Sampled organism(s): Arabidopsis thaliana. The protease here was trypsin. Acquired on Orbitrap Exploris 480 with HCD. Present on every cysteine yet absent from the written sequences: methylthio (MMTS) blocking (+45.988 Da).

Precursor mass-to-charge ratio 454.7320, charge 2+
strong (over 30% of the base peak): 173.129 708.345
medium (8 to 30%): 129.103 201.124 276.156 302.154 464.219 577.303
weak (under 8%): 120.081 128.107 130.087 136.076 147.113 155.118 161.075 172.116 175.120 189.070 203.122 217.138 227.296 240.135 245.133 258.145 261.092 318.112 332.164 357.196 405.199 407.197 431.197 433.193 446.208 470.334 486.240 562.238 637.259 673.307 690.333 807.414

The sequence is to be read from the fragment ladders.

Taking the precursor at m/z 454.7320 with its charge of 2+, we get a neutral mass of 907.449 Da.

Here is the y series, read from the C-terminus and starting from water plus a proton (19.018):
y1 147.113: +128.095 = K
y2 276.156: +129.043 = E
y3 407.197: +131.041 = M
y4 464.219: +57.022 = G
y5 577.303: +113.084 = L/I
y6 708.345: +131.042 = M
y7 807.414: +99.069 = V
Between the last y ion and the whole peptide (MH+): 101.04 = T

b ions in order from the N-terminus, measured from a proton (1.007):
b2 201.124: +200.117 = tentatively L/I + S, or T + V, order unknown
b3 332.164: +131.040 = M

Peptide: TVMLGMEK | calculated mass: 907.451 Da. The steps do not tell L from I, so the letters chosen there are not shown by the ladders.

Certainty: confident, 99%
Ions assigned:
173.13 a2
708.35 y6
201.12 b2
464.22 y4
577.30 y5
302.15 int(MLG)
129.10 y1-H2O
276.16 y2
147.11 y1
258.15 y2-H2O
217.14 int(ML-CO)
407.20 y3
245.13 int(ML)
130.09 y1-NH3
807.41 y7
189.07 int(GM)
318.11 int(GME)
431.20 int(LGME)
161.08 int(GM-CO)
332.16 b3
433.19 int(MLGM)
261.09 int(ME)
446.21 y4-H2O
690.33 y6-H2O